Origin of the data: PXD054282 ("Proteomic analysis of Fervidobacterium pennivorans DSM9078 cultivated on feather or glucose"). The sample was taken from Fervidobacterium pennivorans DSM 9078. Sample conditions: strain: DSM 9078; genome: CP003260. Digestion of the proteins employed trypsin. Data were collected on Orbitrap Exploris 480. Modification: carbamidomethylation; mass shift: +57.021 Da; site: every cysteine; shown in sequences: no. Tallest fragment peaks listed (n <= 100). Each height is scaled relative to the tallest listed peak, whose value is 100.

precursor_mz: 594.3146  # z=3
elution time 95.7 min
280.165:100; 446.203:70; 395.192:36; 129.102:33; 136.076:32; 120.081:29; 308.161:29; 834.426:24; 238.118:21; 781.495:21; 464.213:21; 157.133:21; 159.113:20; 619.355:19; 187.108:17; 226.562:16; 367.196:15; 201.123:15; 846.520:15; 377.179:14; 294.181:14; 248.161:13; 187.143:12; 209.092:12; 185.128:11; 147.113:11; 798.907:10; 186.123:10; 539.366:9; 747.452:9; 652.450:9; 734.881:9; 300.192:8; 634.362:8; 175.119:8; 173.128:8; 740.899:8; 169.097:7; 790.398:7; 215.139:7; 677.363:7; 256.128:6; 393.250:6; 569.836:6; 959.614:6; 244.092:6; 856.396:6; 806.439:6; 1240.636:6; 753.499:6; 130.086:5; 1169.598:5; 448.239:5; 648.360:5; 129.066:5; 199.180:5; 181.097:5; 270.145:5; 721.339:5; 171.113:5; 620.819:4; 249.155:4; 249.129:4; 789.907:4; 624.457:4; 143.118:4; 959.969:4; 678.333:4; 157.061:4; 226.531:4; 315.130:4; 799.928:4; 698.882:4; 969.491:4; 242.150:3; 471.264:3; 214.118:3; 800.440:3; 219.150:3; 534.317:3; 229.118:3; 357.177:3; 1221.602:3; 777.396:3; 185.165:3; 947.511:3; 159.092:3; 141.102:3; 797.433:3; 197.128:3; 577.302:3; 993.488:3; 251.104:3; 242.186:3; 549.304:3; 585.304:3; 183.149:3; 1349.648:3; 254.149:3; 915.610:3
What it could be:
- LAQDIASLLGESIAETK and a sodium ion in place of a proton (+21.982 Da), position not fixed by the fragments (confidence 0.90)
Neutral mass: 1779.922 Da
Assignments:
129.10  y1-H2O
130.09  y1-NH3
147.11  y1
157.13  a2
185.13  b2
248.16  y2
448.24  y4
585.30  y11++
620.82  y12++
648.36  y6
677.36  y13++
734.88  y14++
789.91  y15-H2O++
790.40  y15-NH3++
798.91  y15++
834.43  y16++
856.40  y8
969.49  y9
1169.60  y11
1240.64  y12